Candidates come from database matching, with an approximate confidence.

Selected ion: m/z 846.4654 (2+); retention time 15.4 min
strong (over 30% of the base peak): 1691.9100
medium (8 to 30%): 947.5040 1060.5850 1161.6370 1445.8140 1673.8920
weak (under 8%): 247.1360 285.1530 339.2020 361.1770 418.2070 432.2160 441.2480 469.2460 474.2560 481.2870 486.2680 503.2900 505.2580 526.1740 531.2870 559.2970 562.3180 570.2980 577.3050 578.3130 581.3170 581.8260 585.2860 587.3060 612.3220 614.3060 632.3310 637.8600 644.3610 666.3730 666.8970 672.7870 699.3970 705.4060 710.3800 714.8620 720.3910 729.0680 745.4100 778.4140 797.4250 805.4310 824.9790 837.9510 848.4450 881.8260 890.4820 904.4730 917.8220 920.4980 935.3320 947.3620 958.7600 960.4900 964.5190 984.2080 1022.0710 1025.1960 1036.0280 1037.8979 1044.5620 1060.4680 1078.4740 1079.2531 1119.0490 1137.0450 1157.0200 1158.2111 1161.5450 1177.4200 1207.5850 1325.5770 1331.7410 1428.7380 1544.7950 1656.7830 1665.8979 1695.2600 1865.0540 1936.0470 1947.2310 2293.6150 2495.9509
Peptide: FVNGLTLGGQKCSVIR (99%)
Molecular formula: C74H126N22O21S; Calculated monoisotopic mass: 1690.9189 Da; Precursor error: -1.5 ppm; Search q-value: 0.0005; Measured neutral mass: 1690.916 Da; Residues the ladder does not order: F1-N3, G9-Q10, C12-R16
Matched peaks: [(285.15, "internal NGL"), (418.21, "b4+"), (474.26, "y9++"), (531.29, "b5+"), (559.30, "y5-H2O+"), (577.31, "y5+"), (581.32, "y11++"), (632.33, "b6+"), (637.86, "y12++"), (666.37, "y13++"), (705.41, "y6+"), (745.41, "b7+"), (837.95, "precursor-NH3++"), (890.48, "y8+"), (947.50, "y9+"), (1060.59, "y10+"), (1161.64, "y11+"), (1331.74, "y13+"), (1428.74, "y14-NH3+"), (1691.91, "precursor+")]

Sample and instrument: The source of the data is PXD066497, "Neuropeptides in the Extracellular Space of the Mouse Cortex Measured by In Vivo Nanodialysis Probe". organism=Mus musculus. The samples were not digested with a protease. Measurements were performed with timsTOF Pro as the instrument.